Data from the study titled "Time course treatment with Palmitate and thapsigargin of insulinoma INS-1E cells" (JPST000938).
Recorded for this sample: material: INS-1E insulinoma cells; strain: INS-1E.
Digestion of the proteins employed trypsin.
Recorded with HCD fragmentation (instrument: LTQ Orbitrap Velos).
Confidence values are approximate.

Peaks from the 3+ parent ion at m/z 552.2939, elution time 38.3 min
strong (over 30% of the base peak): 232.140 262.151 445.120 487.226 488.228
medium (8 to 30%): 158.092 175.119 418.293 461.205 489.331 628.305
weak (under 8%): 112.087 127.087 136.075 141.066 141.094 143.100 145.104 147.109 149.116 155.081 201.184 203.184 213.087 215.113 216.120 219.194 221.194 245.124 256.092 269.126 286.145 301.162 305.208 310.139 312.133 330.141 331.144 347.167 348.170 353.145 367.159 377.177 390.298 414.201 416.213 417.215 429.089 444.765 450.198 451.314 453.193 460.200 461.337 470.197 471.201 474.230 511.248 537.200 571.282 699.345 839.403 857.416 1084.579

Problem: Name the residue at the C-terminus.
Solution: Arginine, written R.

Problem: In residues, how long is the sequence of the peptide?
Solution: The peptide is 14 residues long.

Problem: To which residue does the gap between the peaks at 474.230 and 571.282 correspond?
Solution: Gap: 97.052 | Match: proline (P) | Residue mass: 97.053

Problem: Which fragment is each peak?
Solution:
m/z 175.119: y1
m/z 262.151: y2
m/z 377.177: y3
m/z 474.230: y4
m/z 571.282: y5
m/z 286.145: y5 2+
m/z 628.305: y6
m/z 699.345: y7
m/z 857.416: y9
m/z 418.293: b1
m/z 489.331: b2
m/z 158.092: y1-NH3
m/z 245.124: y2-NH3
m/z 839.403: y9-H2O
m/z 390.298: a1
m/z 461.337: a2
m/z 310.139: internal-PPD
m/z 367.159: internal-PPDG
m/z 112.087: imm. R-NH3
m/z 305.208: whole tag

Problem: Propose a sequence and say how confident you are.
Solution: (+304.21)-IAPPDGTAGPPDSR
Confidence in the match: high